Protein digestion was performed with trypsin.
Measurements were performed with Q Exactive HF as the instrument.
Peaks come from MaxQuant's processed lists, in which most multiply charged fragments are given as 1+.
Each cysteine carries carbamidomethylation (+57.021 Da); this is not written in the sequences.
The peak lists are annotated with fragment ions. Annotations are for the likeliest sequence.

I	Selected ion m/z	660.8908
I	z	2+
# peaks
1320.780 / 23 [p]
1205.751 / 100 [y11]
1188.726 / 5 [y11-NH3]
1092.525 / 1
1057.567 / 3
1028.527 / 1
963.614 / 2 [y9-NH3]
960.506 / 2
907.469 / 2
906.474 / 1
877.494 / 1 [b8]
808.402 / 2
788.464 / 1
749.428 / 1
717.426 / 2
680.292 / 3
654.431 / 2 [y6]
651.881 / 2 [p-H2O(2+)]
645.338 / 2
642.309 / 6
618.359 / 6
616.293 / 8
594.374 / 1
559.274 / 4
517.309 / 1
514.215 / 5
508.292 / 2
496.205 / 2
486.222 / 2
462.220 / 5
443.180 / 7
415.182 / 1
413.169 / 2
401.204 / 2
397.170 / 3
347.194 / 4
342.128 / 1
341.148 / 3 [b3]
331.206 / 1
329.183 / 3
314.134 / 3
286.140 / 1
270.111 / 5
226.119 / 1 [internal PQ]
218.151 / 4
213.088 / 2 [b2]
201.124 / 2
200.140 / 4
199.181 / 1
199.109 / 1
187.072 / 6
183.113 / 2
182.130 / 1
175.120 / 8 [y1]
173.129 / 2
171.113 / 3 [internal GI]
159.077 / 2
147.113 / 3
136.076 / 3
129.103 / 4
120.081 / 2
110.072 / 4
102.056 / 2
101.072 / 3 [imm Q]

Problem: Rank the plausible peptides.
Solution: DPQGIRPLVLGR (99%)